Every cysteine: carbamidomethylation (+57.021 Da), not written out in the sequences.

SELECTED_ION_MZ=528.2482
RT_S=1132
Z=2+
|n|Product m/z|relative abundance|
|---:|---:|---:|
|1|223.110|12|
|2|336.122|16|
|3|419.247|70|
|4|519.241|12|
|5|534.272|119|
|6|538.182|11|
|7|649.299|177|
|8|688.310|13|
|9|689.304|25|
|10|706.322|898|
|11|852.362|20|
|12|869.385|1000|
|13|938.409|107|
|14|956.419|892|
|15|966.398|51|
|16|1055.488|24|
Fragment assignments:
* 419.25 = y3 +MLR
* 534.27 = y4 +D
* 649.30 = y5 +D
* 706.32 = y6 +G
* 869.39 = y7 +Y
* 956.42 = y8 +S
* 688.31 = y6-H2O
* 852.36 = y7-NH3
* 938.41 = y8-H2O
* 519.24 = parent-H2O++
* 1055.49 = parent
* 336.12 = int. YGD
Match: VSYGDDMLR
Confidence in the match: confident, 99%
Mass error: +6.2 ppm | Intensity explained: 97% | Cleavages seen: 6 of 8

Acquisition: In terms of species, the sample is from Phytophthora nicotianae. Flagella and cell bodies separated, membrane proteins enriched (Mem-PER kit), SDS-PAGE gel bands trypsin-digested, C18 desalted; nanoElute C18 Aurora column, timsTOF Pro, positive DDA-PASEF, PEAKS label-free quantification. Conditions of this sample: material: zoospore flagella membrane fraction; time: zoospore stage; medium: V8 liquid medium, then 2% water agar for 7 days, zoospores released in water; extract: membrane-enriched (Mem-PER), SDS-PAGE gel band in-gel tryptic digest. Peptides were generated by digestion with trypsin. Which instrument? timsTOF Pro.